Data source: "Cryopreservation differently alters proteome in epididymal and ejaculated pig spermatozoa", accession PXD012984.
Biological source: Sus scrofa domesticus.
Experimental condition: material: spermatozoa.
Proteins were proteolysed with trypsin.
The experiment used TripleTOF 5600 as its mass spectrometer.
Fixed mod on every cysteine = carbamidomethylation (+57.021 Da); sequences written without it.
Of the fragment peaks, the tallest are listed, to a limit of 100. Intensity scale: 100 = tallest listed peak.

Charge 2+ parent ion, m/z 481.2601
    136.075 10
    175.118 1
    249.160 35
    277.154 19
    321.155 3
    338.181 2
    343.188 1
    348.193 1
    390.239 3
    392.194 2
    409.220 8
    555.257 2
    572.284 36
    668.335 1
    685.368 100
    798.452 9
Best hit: YIIYAYR [almost certain]
Calculated mass: 960.5069 Da
Error: -1.3 ppm
Matched intensity: 100%
Cleavages seen: 6 of 6
Source protein: Zona pellucida-binding protein 1 (ZPBP, Q29108)
Location: 158-164
Organism: Sus scrofa
Order taken from the database: none
Interpreted peaks: 136.075 is immonium Y; 175.118 is y1; 249.160 is a2; 277.154 is b2; 321.155 is y2-NH3; 338.181 is y2; 343.188 is y5 2+; 348.193 is int(IYA); 390.239 is b3; 392.194 is y3-NH3; 409.220 is y3; 555.257 is y4-NH3; 572.284 is y4; 668.335 is y5-NH3; 685.368 is y5; 798.452 is y6